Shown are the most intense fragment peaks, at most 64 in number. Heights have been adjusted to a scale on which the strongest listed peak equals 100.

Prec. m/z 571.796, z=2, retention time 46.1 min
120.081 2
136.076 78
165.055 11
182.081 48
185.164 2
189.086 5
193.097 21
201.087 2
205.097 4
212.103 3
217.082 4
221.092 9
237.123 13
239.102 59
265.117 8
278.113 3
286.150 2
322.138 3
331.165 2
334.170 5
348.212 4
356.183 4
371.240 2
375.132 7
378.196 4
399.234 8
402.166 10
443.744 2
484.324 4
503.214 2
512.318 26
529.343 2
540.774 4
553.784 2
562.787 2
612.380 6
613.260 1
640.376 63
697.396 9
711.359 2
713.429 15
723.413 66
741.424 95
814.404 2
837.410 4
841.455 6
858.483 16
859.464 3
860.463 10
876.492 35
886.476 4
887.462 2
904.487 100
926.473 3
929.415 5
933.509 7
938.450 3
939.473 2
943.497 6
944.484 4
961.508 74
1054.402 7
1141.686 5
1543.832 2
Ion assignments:
182.081,y1
239.102,y2
402.166,y3
503.214,y4
286.150,b2
399.234,b3
512.318,b4
640.376,b5
741.424,b6
904.487,b7
961.508,b8
221.092,y2-H2O
613.260,y5-H2O
723.413,b6-H2O
886.476,b7-H2O
887.462,b7-NH3
443.744,b7-H2O++
943.497,b8-H2O
944.484,b8-NH3
371.240,a3
484.324,a4
612.380,a5
713.429,a6
876.492,a7
933.509,a8
562.787,prec-H2O++
237.123,int(TY-CO)
265.117,int(TY)
322.138,int(TYG)
136.076,Y immonium
Peptide call: REILQTYGY
Confidence: high
Could also be: none
Molecular formula: C52H79N13O16 | Explained intensity: 82% | Protein match: Vacuolar protein sorting-associated protein 33A (VPS33A, Q96AX1) | Protein positions: 430-438 | Observed mass: 1141.577 Da | Order not fixed by the main ion series: R1-E2

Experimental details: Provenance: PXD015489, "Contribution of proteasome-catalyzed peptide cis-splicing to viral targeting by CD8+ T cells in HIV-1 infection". The material is from Homo sapiens. Conditions of this sample: strain: C8166; material: T cell line cells; treatment: HIV-1 IIIB infection; extract: HLA class I-bound peptides (W6/32 immunoprecipitation). Undigested sample; no protease applied. The instrument in this experiment was Orbitrap Fusion Lumos.